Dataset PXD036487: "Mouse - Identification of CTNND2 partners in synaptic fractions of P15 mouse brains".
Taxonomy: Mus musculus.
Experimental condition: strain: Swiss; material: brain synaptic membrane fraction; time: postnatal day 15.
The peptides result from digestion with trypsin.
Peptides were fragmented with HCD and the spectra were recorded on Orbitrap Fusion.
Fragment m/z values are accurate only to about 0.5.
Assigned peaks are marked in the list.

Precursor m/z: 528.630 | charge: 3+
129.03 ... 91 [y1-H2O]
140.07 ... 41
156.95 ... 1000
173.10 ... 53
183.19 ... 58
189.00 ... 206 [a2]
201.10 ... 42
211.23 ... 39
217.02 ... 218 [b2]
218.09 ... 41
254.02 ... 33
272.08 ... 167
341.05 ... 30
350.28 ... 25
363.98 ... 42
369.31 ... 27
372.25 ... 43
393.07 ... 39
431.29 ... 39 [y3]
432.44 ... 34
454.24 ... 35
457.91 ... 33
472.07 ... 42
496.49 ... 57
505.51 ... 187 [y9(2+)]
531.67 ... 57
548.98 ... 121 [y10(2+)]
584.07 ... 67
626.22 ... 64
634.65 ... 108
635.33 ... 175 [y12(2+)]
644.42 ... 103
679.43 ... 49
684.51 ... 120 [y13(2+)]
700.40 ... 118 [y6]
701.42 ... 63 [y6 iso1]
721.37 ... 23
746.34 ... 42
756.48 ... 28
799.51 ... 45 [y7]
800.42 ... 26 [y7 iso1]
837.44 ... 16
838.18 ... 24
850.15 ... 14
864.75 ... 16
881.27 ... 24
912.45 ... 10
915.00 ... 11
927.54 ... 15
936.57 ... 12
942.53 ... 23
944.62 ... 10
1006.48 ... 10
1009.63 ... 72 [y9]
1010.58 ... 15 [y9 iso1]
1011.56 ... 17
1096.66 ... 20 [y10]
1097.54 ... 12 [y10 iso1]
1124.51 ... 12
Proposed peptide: SEVTASPLVGPDRKK (secure, 99%)
PTMs: none; Chemical formula: C68H118N20O23; Monoisotopic mass: 1582.8679 Da; Bonds covered: 7 of 14; Neutral mass: 1582.868 Da; Order not shown by the fragments: S1-E2, T4-A5, P7-L8, G10-D12, R13-K15